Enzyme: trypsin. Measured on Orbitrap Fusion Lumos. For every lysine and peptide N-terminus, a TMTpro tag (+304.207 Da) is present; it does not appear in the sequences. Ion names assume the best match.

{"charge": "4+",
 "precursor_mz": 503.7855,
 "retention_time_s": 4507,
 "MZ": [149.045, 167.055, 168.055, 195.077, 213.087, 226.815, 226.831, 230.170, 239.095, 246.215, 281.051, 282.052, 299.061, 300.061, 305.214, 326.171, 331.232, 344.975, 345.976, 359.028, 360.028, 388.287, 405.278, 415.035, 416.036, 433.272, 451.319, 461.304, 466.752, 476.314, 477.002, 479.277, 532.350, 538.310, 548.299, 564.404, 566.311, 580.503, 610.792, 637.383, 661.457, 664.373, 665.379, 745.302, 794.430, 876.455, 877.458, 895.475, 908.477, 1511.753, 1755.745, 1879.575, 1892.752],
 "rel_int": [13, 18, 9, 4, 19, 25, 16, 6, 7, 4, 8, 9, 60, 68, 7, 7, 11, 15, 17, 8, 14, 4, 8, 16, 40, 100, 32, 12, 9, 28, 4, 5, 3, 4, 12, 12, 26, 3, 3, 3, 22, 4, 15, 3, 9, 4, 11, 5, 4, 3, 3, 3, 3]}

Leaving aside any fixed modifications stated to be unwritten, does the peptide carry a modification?
The answer is no.

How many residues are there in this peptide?
Its length is 13 residues.

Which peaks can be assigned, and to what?
mz,ion
305.214,intact tag
326.171,int PDL
331.232,y3^2+
451.319,y1
479.277,b2
538.310,a3
548.299,b3-18
564.404,y2
566.311,b3
637.383,a4
661.457,y3
665.379,b4
877.458,b6-18
895.475,b6

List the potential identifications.
1) SSSVETMPDLPLK (prob. 0.99)

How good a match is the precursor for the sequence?
The mass error is -1.4 ppm, as the calculated m/z is 503.7862.

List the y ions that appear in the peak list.
y1, y2 and y3.

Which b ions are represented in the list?
b2, b3, b4 and b6.

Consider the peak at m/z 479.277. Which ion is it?
At m/z 479.277 the ion is b2, which denotes the first 2 residues (SS), charge 1+.